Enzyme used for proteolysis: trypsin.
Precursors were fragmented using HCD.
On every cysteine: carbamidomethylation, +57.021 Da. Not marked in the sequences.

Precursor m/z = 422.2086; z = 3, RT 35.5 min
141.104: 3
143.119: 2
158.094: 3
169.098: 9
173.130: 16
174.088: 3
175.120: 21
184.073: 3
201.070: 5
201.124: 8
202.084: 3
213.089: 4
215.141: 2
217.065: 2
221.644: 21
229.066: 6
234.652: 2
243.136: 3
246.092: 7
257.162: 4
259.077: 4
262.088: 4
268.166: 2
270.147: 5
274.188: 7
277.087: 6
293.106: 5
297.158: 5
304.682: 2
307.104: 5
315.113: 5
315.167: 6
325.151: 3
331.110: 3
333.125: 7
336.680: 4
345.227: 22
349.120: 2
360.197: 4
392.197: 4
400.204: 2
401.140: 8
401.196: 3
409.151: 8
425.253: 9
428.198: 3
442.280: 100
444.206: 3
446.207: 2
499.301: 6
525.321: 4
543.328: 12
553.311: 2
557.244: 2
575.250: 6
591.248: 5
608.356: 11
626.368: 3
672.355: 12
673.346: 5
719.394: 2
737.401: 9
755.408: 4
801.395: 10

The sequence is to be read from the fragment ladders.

Given a precursor m/z of 422.2086 and a charge of 3+, the neutral mass equals 1263.604 Da.

Reading the y ions from the C-terminus, with water plus a proton (19.018) as the start:
y1 175.120: +156.102 = R
y2 274.188: +99.068 = V
y3 345.227: +71.039 = A
y4 442.280: +97.053 = P
y5 543.328: +101.048 = T
The last y ion falls 721.28 short of MH+, which corresponds to a stretch of undetermined residues

b fragments, read from the N-terminus, starting with one proton (1.007):
b2 246.092: +245.085 = tentatively M + N, order unknown
b3 333.125: +87.033 = S
b4 446.207: +113.082 = L/I
b5 575.250: +129.043 = E

Joining the ladders at b 575.250 and y 543.328: 147.04 = M(+15.99)

Partial sequence: [245.085 Da]SLEM[Oxidation]TPAVR. L stands for leucine or isoleucine, which have the same mass.

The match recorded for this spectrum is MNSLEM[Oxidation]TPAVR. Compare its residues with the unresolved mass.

The gap of 245.085 is MN, calculated 245.083.
The peptide's calculated mass is 1263.595 Da.

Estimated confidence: 99%
Interpreted peaks: y1 = 175.120, y2 = 274.188, y3 = 345.227, y4 = 442.280, y4^2 = 221.644, y5 = 543.328, b2 = 246.092, b3 = 333.125, b4 = 446.207, b5 = 575.250, y1-NH3 = 158.094, y2-NH3 = 257.162, y4-NH3 = 425.253, y5-H2O = 525.321, y6-CH4SO = 626.368, y6-H2O = 672.355, y6-H2O^2 = 336.680, y7-CH4SO = 755.408, y7-H2O = 801.395, b2-NH3 = 229.066, b3-H2O = 315.113, b4-H2O = 428.198, b5-H2O = 557.244, internal-PA-CO = 141.104, internal-PA = 169.098, internal-SL-CO = 173.130, internal-NS-CO = 174.088, internal-NS-H2O = 184.073, internal-SL = 201.124, internal-NS = 202.084, internal-LE-CO = 215.141, internal-LE = 243.136, internal-EM[Oxidation]-H2O = 259.077, internal-PAV = 268.166, internal-TPA = 270.147, internal-EM[Oxidation] = 277.087, internal-NSL-H2O = 297.158, internal-NSL = 315.167